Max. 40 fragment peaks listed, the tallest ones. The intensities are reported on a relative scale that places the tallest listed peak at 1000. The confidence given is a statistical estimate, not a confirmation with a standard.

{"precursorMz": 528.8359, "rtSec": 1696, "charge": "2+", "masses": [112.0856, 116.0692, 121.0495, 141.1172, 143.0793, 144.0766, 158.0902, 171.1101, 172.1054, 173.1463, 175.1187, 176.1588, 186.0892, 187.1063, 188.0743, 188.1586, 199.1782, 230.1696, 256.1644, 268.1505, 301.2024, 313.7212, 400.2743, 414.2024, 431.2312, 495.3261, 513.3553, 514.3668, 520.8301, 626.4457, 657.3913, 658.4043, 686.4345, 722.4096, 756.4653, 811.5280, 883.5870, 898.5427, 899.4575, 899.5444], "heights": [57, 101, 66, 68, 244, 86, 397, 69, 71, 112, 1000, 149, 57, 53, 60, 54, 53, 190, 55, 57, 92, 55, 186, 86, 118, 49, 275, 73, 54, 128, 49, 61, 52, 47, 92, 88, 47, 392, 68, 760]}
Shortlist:
  [+229.1629]-AVLINAAR: secure
Theoretical neutral mass: 1055.6654 Da; Error: -7.7 ppm; Matched intensity: 52%; Measured neutral mass: 1055.657 Da; Order not shown by the fragments: N5-A6
Fragment ions: 175.1187 is y1 | 431.2312 is y4 | 657.3913 is y6 | 756.4653 is y7 | 301.2024 is b1 | 400.2743 is b2 | 513.3553 is b3 | 626.4457 is b4 | 811.5280 is b6 | 158.0902 is y1-17 | 414.2024 is y4-17 | 143.0793 is internal AA | 112.0856 is imm R-17 | 230.1696 is tag ion

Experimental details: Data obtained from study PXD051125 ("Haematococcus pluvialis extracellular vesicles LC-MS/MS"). Recorded for this sample: organism: Haematococcus pluvialis; material: extracellular vesicles from culture medium; treatment: high light (350 µmol/m2/s) and sodium acetate (45 mM) stress; extract: exosome protein extraction kit, tryptic peptides; method: TMT labelling, HPLC fractionation, LC-MS/MS. Protease: trypsin.